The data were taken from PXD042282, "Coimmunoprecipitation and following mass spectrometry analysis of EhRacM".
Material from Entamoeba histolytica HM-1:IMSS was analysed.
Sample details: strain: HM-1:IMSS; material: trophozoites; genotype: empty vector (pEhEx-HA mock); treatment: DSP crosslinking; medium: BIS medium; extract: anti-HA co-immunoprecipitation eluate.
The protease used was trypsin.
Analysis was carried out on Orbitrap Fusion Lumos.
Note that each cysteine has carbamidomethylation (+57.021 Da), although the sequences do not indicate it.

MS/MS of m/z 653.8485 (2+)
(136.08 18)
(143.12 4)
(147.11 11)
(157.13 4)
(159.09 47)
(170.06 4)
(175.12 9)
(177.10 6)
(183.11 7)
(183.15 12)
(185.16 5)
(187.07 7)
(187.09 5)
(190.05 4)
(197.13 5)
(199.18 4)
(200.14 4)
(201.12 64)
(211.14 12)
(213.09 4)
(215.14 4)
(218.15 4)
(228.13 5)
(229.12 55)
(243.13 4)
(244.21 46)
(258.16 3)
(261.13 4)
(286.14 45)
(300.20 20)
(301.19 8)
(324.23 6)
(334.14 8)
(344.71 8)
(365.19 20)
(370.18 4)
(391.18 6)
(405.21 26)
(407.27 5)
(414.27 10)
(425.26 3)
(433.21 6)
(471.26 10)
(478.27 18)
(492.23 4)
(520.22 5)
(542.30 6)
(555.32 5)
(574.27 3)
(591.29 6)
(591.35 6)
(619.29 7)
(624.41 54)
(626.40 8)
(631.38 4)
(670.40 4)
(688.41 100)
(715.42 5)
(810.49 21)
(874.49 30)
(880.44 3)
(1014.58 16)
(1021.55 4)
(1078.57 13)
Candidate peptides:
1) VEGFWPIIM[Oxidation]AK, 0.99
Modified residues: oxidation on M9; Precursor mass error: +2.5 ppm; Explained intensity: 75%; Backbone bonds with an ion: 9 of 10; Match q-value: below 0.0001; Organism: Entamoeba histolytica
What each peak is: y6 at 688.41 | a2 at 201.12 | b2 at 229.12 | y6-CH4SO at 624.41 | W immonium at 159.09 | b3 at 286.14 | y7 at 874.49 | a4 at 405.21 | y7-CH4SO at 810.49 | y3 at 365.19 | y4 at 478.27 | y9-CH4SO at 1014.58 | y9 at 1078.57 | PI-CO internal at 183.15 | PI internal at 211.14 | y1 at 147.11 | PIIM[Oxidation] internal at 471.26 | y4-CH4SO at 414.27 | y3-CH4SO at 301.19 | y6++ at 344.71 | EG internal at 187.07 | b5 at 619.29 | PII internal at 324.23 | PIIM[Oxidation]A internal at 542.30 | GFW internal at 391.18 | a5 at 591.29 | b4 at 433.21 | y5 at 591.35 | EGFW internal at 520.22 | IM[Oxidation] internal at 261.13 | y8 at 1021.55 | y2-H2O at 200.14 | y2 at 218.15